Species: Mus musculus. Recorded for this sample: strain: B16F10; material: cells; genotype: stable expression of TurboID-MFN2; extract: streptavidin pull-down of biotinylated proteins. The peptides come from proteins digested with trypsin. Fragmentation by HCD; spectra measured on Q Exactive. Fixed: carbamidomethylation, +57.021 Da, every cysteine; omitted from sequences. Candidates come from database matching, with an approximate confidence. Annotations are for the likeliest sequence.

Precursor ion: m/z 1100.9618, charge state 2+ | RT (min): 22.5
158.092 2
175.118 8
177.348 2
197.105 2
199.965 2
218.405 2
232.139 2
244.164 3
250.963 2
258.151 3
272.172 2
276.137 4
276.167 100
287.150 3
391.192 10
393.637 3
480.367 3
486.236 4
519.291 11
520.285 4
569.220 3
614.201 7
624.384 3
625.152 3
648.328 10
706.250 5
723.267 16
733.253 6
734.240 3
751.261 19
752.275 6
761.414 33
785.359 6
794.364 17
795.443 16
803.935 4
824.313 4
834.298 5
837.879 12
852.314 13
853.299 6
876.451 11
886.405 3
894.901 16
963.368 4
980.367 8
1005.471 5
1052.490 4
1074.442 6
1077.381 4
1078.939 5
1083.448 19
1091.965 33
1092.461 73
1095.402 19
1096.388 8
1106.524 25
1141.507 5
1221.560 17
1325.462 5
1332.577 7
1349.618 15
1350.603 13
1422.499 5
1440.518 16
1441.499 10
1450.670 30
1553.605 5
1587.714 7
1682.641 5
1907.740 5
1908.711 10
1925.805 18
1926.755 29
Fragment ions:
m/z 175.118: y1
m/z 276.167: y2
m/z 391.192: y3
m/z 519.291: y4
m/z 648.328: y5
m/z 761.414: y6
m/z 876.451: y7
m/z 1005.471: y8
m/z 1106.524: y9
m/z 1221.560: y10
m/z 1349.618: y11
m/z 1450.670: y12
m/z 1587.714: y13
m/z 794.364: y13^2
m/z 837.879: y14^2
m/z 894.901: y15^2
m/z 614.201: b6
m/z 751.261: b7
m/z 852.314: b8
m/z 980.367: b9
m/z 1095.402: b10
m/z 1325.462: b12
m/z 1440.518: b13
m/z 1553.605: b14
m/z 1682.641: b15
m/z 963.368: b17^2
m/z 158.092: y1-NH3
m/z 258.151: y2-H2O
m/z 1332.577: y11-NH3
m/z 785.359: y13-H2O^2
m/z 886.405: y15-NH3^2
m/z 733.253: b7-H2O
m/z 734.240: b7-NH3
m/z 834.298: b8-H2O
m/z 1077.381: b10-H2O
m/z 1422.499: b13-H2O
m/z 1907.740: b17-H2O
m/z 1908.711: b17-NH3
m/z 723.267: a7
m/z 824.313: a8
m/z 1091.965: p-H2O^2
m/z 1092.461: p-NH3^2
Likeliest peptide: (-17.03)-QGEDNSHTQDTEDLEKDTR 99%
Modified residues: cyclisation to pyroglutamate on the N-terminus
Calculated mass: 2199.9152 Da
Precursor error: -2.8 ppm
Neutral mass: 2199.909 Da